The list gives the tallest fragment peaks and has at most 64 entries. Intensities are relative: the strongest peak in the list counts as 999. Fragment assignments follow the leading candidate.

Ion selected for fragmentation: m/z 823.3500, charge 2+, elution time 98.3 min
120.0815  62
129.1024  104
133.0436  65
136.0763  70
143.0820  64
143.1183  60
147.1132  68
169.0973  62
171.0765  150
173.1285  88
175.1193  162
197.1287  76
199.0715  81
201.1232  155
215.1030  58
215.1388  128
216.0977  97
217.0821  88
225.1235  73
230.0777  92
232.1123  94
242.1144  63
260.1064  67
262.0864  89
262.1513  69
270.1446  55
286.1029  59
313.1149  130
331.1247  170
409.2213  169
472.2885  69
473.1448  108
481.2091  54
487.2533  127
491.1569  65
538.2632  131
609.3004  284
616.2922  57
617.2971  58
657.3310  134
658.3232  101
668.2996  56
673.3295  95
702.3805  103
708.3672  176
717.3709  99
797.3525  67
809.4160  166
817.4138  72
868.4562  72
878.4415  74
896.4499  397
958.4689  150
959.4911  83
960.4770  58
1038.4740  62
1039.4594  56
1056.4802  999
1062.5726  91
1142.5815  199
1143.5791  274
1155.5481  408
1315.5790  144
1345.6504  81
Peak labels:
175.1193	y1 +R
262.1513	y2 +S
409.2213	y3 +F
538.2632	y4 +E
609.3004	y5 +A
708.3672	y6 +V
809.4160	y7 +T
896.4499	y8 +S
1056.4802	y9 +C[+57.0215]
1155.5481	y10 +V
1315.5790	y11 +C[+57.0215]
230.0777	b3 +GGD
331.1247	b4 +T
491.1569	b5 +C[+57.0215]
878.4415	y8-H2O
1038.4740	y9-H2O
1039.4594	y9-NH3
313.1149	b4-H2O
473.1448	b5-H2O
173.1285	int(TV-CO)
199.0715	int(DT-H2O)
201.1232	int(TV)
217.0821	int(DT)
232.1123	int(C[+57.0215]V-CO)
260.1064	int(C[+57.0215]V)
262.0864	int(TC[+57.0215])
120.0815	imm. F
133.0436	imm. C(cam)
Call: GGDTC[+57.0215]VC[+57.0215]STVAEFSR - 99%
Precursor error: -1.1 ppm; Explained intensity: 59%; Backbone bonds with an ion: 12 of 14; Taxon: Homo sapiens; Observed mass: 1644.685 Da; Residues whose order the peaks leave open: G1-D3

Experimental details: Source species: Homo sapiens. Experimental condition: material: colon mucosa biopsy (sigmoid); clinical group: healthy control; method: nanoLC C18, Q Exactive Plus, positive DDA, label-free. Fragmentation by HCD.